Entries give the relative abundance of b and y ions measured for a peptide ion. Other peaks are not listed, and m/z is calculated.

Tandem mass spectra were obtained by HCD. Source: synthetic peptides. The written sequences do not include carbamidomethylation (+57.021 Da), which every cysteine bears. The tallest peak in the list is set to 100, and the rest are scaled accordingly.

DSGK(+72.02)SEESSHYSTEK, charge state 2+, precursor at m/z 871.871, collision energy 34
1283.5386 : 100 = y11 | 1067.4640 : 35 = y9 | 938.4214 : 29 = y8 | 851.3893 : 18 = y7 | 764.3574 : 15 = y6 |
627.2985 : 26 = y5 | 464.2351 : 27 = y4 | 460.2038 : 14 = b4 | 203.0663 : 22 = b2 | 147.1128 : 16 = y1

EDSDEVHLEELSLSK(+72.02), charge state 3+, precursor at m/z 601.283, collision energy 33
1127.5942 : 32 = y9 | 990.5353 : 72 = y8 | 925.3898 : 5 = b8 | 877.4513 : 51 = y7 | 836.8992 : 16 = y14(2+) |
779.3857 : 50 = y13(2+) | 748.4087 : 25 = y6 | 735.8698 : 46 = y12(2+) | 678.3563 : 31 = y11(2+) | 613.8350 : 32 = y10(2+) |
564.3008 : 100 = y9(2+) | 463.1985 : 3 = b8(2+) | 447.1358 : 5 = b4 | 332.1089 : 20 = b3 | 245.0768 : 33 = b2 |
110.0706 : 29 = y1(2+)

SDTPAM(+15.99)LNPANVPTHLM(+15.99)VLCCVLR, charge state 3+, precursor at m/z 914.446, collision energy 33
1005.5078 : 100 = y17(2+) | 864.4413 : 13 = y14(2+) | 732.3232 : 7 = b7 | 619.2392 : 6 = b6 | 472.2038 : 6 = b5 |
304.1139 : 12 = b3 | 288.2030 : 12 = y2 | 203.0663 : 20 = b2 | 175.1190 : 29 = y1

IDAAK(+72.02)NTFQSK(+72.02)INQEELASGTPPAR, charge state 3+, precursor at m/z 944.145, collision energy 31
1482.7546 : 5 = y14 | 1461.7584 : 3 = b12 | 1348.6743 : 2 = b11 | 1255.6277 : 1 = y12 | 1230.6219 : 2 = y21(2+) |
1148.5582 : 6 = b10 | 1130.5638 : 14 = y20(2+) | 1127.5691 : 23 = y11 | 1073.5424 : 7 = y19(2+) | 1073.5367 : 7 = b18(2+) |
1061.5262 : 7 = b9 | 998.5266 : 16 = y10 | 916.9549 : 3 = b15(2+) | 885.4550 : 4 = y16(2+) | 869.4839 : 43 = y9 |
852.4336 : 3 = b14(2+) | 788.4043 : 4 = b13(2+) | 786.3992 : 9 = b7 | 756.3999 : 37 = y8 | 685.3628 : 94 = y7 |
685.3515 : 94 = b6 | 598.3307 : 31 = y6 | 571.3086 : 15 = b5 | 564.2882 : 2 = y11(2+) | 541.3093 : 18 = y5 |
531.2667 : 1 = b9(2+) | 440.2616 : 100 = y4 | 371.1925 : 1 = b4 | 300.1554 : 10 = b3 | 286.1579 : 5 = b5(2+) |
246.1561 : 4 = y2 | 229.1183 : 16 = b2 | 175.1190 : 39 = y1 | 172.1080 : 1 = y3(2+)

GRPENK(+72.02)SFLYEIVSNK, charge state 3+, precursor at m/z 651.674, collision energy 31
1692.8591 : 1 = b14 | 1506.7587 : 1 = b12 | 1393.6747 : 9 = b11 | 1264.6321 : 6 = b10 | 1199.6306 : 8 = y10 |
1112.5986 : 16 = y9 | 1101.5687 : 38 = b9 | 988.4847 : 52 = b8 | 965.5302 : 36 = y8 | 948.4967 : 1 = y15(2+) |
870.4462 : 1 = y14(2+) | 852.4462 : 100 = y7 | 846.9332 : 2 = b14(2+) | 841.4163 : 40 = b7 | 757.3985 : 2 = y12(2+) |
754.3842 : 24 = b6 | 753.8830 : 3 = b12(2+) | 700.3770 : 1 = y11(2+) | 697.3409 : 8 = b11(2+) | 689.3828 : 65 = y6 |
632.8196 : 13 = b10(2+) | 560.3402 : 61 = y5 | 554.2681 : 20 = b5 | 551.2880 : 32 = b9(2+) | 494.7460 : 28 = b8(2+) |
483.2687 : 2 = y8(2+) | 447.2562 : 59 = y4 | 440.2252 : 9 = b4 | 426.7267 : 10 = y7(2+) | 421.2118 : 51 = b7(2+) |
377.6957 : 56 = b6(2+) | 348.1878 : 100 = y3 | 311.1826 : 3 = b3 | 280.6738 : 1 = y5(2+) | 261.1557 : 42 = y2 |
224.1317 : 1 = y4(2+) | 214.1299 : 27 = b2 | 147.1128 : 24 = y1 | 131.0815 : 2 = y2(2+)

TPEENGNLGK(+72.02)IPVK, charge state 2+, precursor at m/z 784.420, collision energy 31
1369.7322 : 4 = y12 | 1240.6896 : 11 = y11 | 1225.6060 : 6 = b11 | 1112.5219 : 6 = b10 | 1111.6470 : 12 = y10 |
997.6041 : 16 = y9 | 940.5826 : 1 = y8 | 912.4058 : 1 = b9 | 855.3843 : 4 = b8 | 826.5397 : 5 = y7 |
742.3002 : 3 = b7 | 733.8961 : 14 = y13(2+) | 713.4556 : 19 = y6 | 656.4341 : 4 = y5 | 628.2573 : 3 = b6 |
571.2358 : 2 = b5 | 556.3271 : 1 = y10(2+) | 457.1929 : 14 = b4 | 456.3181 : 19 = y4 | 343.2340 : 100 = y3 |
328.1503 : 14 = b3 | 246.1812 : 6 = y2 | 199.1077 : 25 = b2 | 147.1128 : 36 = y1

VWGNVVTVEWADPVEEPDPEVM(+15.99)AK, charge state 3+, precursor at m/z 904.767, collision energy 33
1542.6992 : 5 = y14 | 1471.6621 : 7 = y13 | 1356.6351 : 22 = y12 | 1259.5824 : 6 = y11 | 1029.4723 : 3 = y18(2+) |
902.4288 : 73 = y8 | 805.3760 : 6 = y7 | 736.3347 : 2 = y13(2+) | 690.3491 : 100 = y6 | 678.8212 : 10 = y12(2+) |
593.2963 : 4 = y5 | 556.2878 : 6 = b5 | 516.2393 : 3 = y9(2+) | 464.2537 : 17 = y4 | 457.2194 : 23 = b4 |
451.7180 : 9 = y8(2+) | 365.1853 : 26 = y3 | 345.6782 : 9 = y6(2+) | 286.1550 : 8 = b2 | 218.1499 : 8 = y2 |
147.1128 : 8 = y1

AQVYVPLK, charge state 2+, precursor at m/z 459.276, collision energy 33
718.4498 : 33 = y6 | 619.3813 : 11 = y5 | 456.3181 : 10 = y4 | 359.7285 : 2 = y6(2+) | 357.2496 : 100 = y3 |
299.1714 : 3 = b3 | 260.1969 : 13 = y2 | 200.1030 : 38 = b2 | 147.1128 : 37 = y1

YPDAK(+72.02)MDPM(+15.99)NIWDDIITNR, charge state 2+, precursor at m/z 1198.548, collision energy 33
1032.5109 : 46 = y8 | 893.3710 : 42 = b7 | 731.4046 : 39 = y6 | 647.3035 : 32 = b5 | 616.3777 : 100 = y5 |
503.2936 : 48 = y4 | 447.1874 : 95 = b4 | 376.1503 : 40 = b3 | 175.1190 : 100 = y1

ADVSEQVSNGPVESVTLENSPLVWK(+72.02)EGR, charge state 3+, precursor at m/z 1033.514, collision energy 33
1600.8330 : 27 = y13 | 1499.7853 : 12 = y12 | 1386.7012 : 44 = y11 | 1369.6796 : 12 = b25(2+) | 1312.6016 : 6 = b13 |
1257.6586 : 54 = y10 | 1183.5590 : 6 = b12 | 1143.6157 : 34 = y9 | 1056.5836 : 100 = y8 | 987.4378 : 12 = b10 |
930.4163 : 8 = b9 | 846.4468 : 26 = y6 | 816.3734 : 8 = b8 | 747.3784 : 66 = y5 | 729.3414 : 31 = b7 |
630.2729 : 19 = b6 | 561.2991 : 28 = y4 | 528.7955 : 11 = y8(2+) | 502.2144 : 10 = b5 | 361.1830 : 20 = y3 |
286.1397 : 7 = b3 | 232.1404 : 21 = y2 | 187.0713 : 8 = b2 | 175.1190 : 28 = y1